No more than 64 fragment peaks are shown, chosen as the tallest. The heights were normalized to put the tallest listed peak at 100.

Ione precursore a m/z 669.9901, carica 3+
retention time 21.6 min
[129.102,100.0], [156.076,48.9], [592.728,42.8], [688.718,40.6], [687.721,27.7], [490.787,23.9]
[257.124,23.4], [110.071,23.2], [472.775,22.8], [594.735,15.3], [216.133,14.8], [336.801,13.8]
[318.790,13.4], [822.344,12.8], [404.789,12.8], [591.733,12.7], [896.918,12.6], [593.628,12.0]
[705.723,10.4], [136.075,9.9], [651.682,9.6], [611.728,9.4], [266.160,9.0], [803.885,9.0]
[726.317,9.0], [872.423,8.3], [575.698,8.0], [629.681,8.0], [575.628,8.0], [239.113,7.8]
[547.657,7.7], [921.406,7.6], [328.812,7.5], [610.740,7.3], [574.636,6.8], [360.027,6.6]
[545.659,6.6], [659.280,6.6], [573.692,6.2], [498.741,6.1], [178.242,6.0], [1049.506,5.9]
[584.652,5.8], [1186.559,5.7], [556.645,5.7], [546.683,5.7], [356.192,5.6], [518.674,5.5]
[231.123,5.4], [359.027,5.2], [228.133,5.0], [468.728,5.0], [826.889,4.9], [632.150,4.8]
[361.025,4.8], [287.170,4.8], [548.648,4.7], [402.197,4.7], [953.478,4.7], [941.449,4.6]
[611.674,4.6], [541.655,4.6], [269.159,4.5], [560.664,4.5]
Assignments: 156.076 y1, 257.124 y2, 110.071 immonium H, 216.133 b2, 822.344 y7, 896.918 y15^2, 136.075 immonium Y, 803.885 y13^2, 239.113 y2-18, 921.406 y8, 659.280 y6, 1049.506 y9, 1186.559 y10, 356.192 y3, 826.889 b14^2, 287.170 b3, 402.197 b4, 941.449 b8-18, 269.159 b3-18
Peptide call: SKADYEKHKVYACEVTH
Reliability: 0.99
Calculated mass: 2006.9520 Da
Error: -1.8 ppm
Matched intensity: 28%
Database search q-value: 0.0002

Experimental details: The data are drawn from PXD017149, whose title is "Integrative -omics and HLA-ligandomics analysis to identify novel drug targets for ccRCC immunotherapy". Source species: Homo sapiens. Conditions of this sample: material: tumor tissue; clinical group: clear cell renal cell carcinoma; extract: HLA class II peptides (Tü39 and L243 immunoprecipitation). Data were acquired on peptides that had not been treated with a protease. Run on LTQ Orbitrap, fragmented with HCD.